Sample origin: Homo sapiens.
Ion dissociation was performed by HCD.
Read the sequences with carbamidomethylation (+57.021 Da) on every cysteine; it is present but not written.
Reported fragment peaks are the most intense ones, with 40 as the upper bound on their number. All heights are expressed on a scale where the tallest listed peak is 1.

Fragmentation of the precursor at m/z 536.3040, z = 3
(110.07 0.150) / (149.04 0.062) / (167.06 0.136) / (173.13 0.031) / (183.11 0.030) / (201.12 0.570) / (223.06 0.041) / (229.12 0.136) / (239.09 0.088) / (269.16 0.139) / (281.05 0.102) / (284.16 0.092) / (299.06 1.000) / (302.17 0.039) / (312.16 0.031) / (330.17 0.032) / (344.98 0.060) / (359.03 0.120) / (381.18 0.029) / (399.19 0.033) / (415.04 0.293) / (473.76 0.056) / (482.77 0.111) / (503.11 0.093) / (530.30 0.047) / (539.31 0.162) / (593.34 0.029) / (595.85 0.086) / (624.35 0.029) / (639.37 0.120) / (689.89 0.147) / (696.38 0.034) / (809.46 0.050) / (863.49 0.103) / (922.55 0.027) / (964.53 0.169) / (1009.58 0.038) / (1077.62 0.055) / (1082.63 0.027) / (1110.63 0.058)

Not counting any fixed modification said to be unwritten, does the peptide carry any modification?
No, none.

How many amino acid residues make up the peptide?
Residues: 16.

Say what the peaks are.
269.16 → y2
593.34 → y6
863.49 → y9
964.53 → y10
482.77 → y10^2
1077.62 → y11
539.31 → y11^2
595.85 → y12^2
639.37 → y13^2
689.89 → y14^2
229.12 → b2
330.17 → b3
473.76 → y10-H2O^2
312.16 → b3-H2O
399.19 → b4-H2O
201.12 → a2
302.17 → a3
110.07 → H immonium

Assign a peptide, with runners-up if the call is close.
DLTSLLTGGRPAGVHL
Chance of being right: 99%
Other candidates: none

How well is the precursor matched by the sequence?
m/z calculated: 536.3019. Resulting error: +3.9 ppm.

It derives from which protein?
H2.0-like homeobox protein (HLX, Q14774), residues 198 to 213.

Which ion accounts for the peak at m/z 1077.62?
You are looking at y11 at m/z 1077.62, which corresponds to the last 11 residues (LTGGRPAGVHL), charge 1+.

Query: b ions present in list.
b2 and b3.